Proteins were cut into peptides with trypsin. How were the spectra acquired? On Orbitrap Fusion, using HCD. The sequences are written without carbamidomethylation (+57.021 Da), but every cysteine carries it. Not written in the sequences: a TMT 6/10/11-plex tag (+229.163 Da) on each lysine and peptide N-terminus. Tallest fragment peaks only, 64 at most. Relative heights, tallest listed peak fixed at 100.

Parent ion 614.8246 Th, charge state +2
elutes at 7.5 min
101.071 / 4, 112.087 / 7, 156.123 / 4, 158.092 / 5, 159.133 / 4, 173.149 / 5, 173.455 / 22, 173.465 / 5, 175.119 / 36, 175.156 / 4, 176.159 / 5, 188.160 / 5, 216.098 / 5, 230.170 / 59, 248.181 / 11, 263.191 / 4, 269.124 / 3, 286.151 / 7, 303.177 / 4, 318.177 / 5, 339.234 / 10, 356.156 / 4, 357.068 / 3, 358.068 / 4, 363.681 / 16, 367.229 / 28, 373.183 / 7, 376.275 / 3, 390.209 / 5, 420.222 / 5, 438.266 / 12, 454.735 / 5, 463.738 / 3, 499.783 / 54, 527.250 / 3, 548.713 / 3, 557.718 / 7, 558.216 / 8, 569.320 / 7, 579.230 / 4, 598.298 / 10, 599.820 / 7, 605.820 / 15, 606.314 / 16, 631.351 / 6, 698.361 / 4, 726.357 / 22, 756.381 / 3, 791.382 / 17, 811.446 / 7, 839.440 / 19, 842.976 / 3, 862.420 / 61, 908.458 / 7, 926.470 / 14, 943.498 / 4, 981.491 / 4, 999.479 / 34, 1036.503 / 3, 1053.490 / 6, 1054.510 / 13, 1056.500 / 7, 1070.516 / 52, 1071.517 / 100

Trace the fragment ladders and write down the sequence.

Since the precursor at m/z 614.8246 has charge 2+, its neutral mass is 1227.635 Da.

The y series is read from the C-terminus and starts from water plus a proton (19.018):
y1 175.119: +156.101 = R
y2 303.177: +128.058 = Q
y3 390.209: +87.032 = S
y5 631.351: +241.142 = a gap that fits L/I + Q (order open)
y6 791.382: +160.031 = C(+57.02)
y7 862.420: +71.038 = A
From the last y ion up to MH+: 366.22 = H with the terminal +229.16

Stepping through the b ions from the N-terminus, beginning from a proton (1.007):
b1 367.229: +366.222 = H with the terminal +229.16
b2 438.266: +71.037 = A
b3 598.298: +160.032 = C(+57.02)
b4 726.357: +128.059 = Q
b5 839.440: +113.083 = L/I
b6 926.470: +87.030 = S
From the last b ion to the whole peptide (MH+ - H2O): 284.16 = a gap that fits Q + R (order open)

The match is the peptide HACQLSQR. Its calculated mass is 1227.635 Da. The steps do not tell L from I, so the letters chosen there are not shown by the ladders.

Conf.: confident
Fragment assignments: y7 = 862.42, cleaved tag = 230.17, y1 = 175.12, b1 = 367.23, b4 = 726.36, b5 = 839.44, y6 = 791.38, b4(2+) = 363.68, precursor-NH3(2+) = 606.31, precursor-H2O(2+) = 605.82, b6 = 926.47, b2 = 438.27, a1 = 339.23, b3 = 598.30, y3-NH3 = 373.18, a5 = 811.45, imm(R-NH3) = 112.09, y2-NH3 = 286.15, b6-H2O = 908.46, y5 = 631.35, y1-NH3 = 158.09, b5(2+) = 420.22, y3 = 390.21, b6-H2O(2+) = 454.74, SQ internal = 216.10, a4 = 698.36, y2 = 303.18, imm(Q) = 101.07, b6(2+) = 463.74